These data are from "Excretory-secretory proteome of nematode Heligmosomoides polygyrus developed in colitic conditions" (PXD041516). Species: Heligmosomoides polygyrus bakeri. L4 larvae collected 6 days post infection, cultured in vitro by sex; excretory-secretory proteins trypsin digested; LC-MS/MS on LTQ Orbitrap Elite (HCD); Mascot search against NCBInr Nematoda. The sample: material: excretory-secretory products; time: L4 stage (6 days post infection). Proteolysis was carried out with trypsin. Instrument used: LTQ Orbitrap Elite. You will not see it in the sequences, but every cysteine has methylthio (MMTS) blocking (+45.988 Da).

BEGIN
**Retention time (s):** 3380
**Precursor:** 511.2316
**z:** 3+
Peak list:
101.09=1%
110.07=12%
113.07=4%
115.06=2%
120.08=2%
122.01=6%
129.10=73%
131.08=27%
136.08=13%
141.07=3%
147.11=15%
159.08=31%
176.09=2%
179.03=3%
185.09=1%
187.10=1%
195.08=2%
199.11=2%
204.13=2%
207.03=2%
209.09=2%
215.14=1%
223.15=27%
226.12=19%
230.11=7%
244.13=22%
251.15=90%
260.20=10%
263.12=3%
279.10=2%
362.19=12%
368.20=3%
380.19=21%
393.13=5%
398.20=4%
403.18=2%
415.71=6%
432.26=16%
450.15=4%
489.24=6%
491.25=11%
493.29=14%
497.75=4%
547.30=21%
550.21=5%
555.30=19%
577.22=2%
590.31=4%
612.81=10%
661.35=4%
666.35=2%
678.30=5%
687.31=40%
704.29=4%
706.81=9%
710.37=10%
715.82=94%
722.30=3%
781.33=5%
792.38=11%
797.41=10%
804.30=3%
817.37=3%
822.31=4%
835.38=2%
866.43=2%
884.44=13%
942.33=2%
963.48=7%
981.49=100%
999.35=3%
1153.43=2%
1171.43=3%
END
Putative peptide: TGCDKPSSYDATLK (99%)
Modifications: only the fixed ones; Formula: C63H102N16O24S2; Cleavages seen: 12 of 13; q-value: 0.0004; Taxon: Heligmosomoides polygyrus; Specificity: one end was not made by the enzyme; Stretches of unproven order: D10-A11
Fragment annotation:
- y1, 147.11
- y2, 260.20
- y5, 547.30
- y6, 710.37
- y7, 797.41
- y8, 884.44
- y9, 981.49
- y9++, 491.25
- y10++, 555.30
- y11++, 612.81
- y12++, 687.31
- y13++, 715.82
- b2, 159.08
- b8, 822.31
- b11, 1171.43
- y1-H2O, 129.10
- y8-H2O, 866.43
- y9-H2O, 963.48
- y12-H2O++, 678.30
- y13-H2O++, 706.81
- b2-H2O, 141.07
- b8-H2O, 804.30
- b11-H2O, 1153.43
- b11-H2O++, 577.22
- a2, 131.08
- int GC-CO, 179.03
- int PS, 185.09
- int GC, 207.03
- int TL, 215.14
- int DK, 244.13
- int YD, 279.10
- int CDK, 393.13
- int GCDK, 450.15
- imm Y, 136.08